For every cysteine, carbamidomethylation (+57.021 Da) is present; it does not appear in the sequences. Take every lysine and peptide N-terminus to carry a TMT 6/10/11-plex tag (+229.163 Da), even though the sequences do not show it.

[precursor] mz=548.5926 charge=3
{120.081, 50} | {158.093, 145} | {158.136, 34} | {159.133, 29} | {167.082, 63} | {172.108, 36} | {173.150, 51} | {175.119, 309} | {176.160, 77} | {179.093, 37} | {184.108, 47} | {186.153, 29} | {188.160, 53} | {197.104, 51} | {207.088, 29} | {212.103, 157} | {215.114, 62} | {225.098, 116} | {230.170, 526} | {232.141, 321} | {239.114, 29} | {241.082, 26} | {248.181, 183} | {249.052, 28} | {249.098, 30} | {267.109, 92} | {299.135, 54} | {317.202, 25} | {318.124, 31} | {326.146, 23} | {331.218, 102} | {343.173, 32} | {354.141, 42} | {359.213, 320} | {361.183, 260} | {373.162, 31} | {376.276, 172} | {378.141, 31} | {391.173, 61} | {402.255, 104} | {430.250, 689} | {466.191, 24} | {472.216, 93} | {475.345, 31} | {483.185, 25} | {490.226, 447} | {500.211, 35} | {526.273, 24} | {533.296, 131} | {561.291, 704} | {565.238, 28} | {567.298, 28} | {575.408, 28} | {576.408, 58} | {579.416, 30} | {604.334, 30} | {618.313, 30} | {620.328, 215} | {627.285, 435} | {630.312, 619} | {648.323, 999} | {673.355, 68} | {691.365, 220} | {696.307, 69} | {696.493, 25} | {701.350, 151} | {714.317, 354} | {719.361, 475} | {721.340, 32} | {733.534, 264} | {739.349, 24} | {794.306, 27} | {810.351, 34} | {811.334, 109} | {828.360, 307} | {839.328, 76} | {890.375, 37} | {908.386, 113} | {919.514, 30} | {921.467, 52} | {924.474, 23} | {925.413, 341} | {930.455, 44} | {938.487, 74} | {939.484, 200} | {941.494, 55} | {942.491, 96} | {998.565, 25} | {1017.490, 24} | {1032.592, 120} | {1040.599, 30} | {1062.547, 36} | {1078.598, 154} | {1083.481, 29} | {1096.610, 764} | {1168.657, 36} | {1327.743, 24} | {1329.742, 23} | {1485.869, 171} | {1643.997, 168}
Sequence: EAMSAPNSHEEGR
Conf.: 0.99
Formula: C63[13C]4H107N20[15N]O25S
Calculated monoisotopic mass: 1642.7572 Da
Explained intensity: 70%
Bonds covered: 12 of 12
Observed mass: 1642.756 Da
Order taken from the database: none
Peaks accounted for:
y1-NH3	158.093
y1	175.119
PN-CO internal	184.108
SH-CO internal	197.104
SH-H2O internal	207.088
PN internal	212.103
y2-NH3	215.114
SH internal	225.098
tag ion	230.170
y2	232.141
HE-CO internal	239.114
HE-H2O internal	249.098
HE internal	267.109
PNS internal	299.135
a1	331.218
y3-H2O	343.173
SHE internal	354.141
b1	359.213
y3	361.183
a2	402.255
b2	430.250
y4-H2O	472.216
SHEE internal	483.185
y4	490.226
a3	533.296
b3	561.291
PNSHE internal	565.238
a4	620.328
y5	627.285
b4-H2O	630.312
b4	648.323
a5	691.365
y6-H2O	696.307
b5-H2O	701.350
y6	714.317
b5	719.361
y7-H2O	810.351
y7-NH3	811.334
y7	828.360
y8-NH3	908.386
y8	925.413
b7	930.455
b8	1017.490
y10	1083.481

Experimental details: The sample: organism: Eulimnogammarus cyaneus; material: whole body; mixed conditions: heat shock (24.6 °C, 24 h), control 6 °C before and after exposition, pooled reference. Proteolytic enzyme: trypsin. Which instrument? Q Exactive. Charge deconvolution was applied to those fragments whose charge was readable.